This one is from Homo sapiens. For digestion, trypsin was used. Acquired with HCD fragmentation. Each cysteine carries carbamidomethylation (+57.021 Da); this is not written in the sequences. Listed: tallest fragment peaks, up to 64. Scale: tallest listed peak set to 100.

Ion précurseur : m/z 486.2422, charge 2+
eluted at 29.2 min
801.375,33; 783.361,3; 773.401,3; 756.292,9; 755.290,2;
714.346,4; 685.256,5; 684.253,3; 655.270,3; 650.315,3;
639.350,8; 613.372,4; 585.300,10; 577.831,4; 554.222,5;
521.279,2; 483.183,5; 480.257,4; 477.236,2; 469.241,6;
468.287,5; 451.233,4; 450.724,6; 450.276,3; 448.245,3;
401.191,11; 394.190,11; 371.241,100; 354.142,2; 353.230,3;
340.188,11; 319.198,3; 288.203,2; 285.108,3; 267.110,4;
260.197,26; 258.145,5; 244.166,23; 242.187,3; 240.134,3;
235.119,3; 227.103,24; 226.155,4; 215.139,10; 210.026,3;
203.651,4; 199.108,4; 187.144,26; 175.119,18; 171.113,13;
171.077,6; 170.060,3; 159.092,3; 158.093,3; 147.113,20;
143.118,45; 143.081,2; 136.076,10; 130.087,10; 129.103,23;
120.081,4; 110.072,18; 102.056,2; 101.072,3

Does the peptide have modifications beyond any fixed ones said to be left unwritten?
The answer is no.

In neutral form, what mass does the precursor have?
970.470 Da. Working: subtract the proton mass 1.00728 from the m/z, then multiply by 2.

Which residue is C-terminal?
Lysine, symbol K.

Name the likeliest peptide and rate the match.
AVSEHEATK
Probability: 0.99
Competing matches: none close

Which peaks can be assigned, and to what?
102.056 -> E immonium, 110.072 -> H immonium, 129.103 -> y1-H2O+, 130.087 -> y1-NH3+, 143.118 -> a2+, 147.113 -> y1+, 171.113 -> b2+, 240.134 -> b3-H2O+, 258.145 -> b3+, 319.198 -> y3+, 354.142 -> internal SEH, 401.191 -> y7++, 448.245 -> y4+, 450.724 -> y8++, 477.236 -> precursor-H2O++, 483.183 -> internal SEHE, 585.300 -> y5+, 714.346 -> y6+, 783.361 -> y7-H2O+, 801.375 -> y7+

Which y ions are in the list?
y1, y3, y4, y5, y6, y7 and y8.